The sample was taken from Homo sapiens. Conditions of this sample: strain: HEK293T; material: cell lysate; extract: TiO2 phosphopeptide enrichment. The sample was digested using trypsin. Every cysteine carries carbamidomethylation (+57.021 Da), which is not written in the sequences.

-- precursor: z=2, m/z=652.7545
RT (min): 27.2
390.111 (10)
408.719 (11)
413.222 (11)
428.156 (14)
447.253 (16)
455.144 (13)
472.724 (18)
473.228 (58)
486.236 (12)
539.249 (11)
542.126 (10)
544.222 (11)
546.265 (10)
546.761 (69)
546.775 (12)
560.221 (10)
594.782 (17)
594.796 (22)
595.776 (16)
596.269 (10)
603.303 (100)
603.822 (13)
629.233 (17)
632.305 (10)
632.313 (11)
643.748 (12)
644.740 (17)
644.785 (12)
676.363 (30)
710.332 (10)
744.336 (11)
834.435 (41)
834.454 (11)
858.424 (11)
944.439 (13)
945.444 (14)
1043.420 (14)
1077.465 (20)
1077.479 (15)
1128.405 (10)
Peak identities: 632.305 y_5, 643.748 precursor-H2O²⁺
Best hit: WDY(+79.97)QPDICK
ID confidence: weak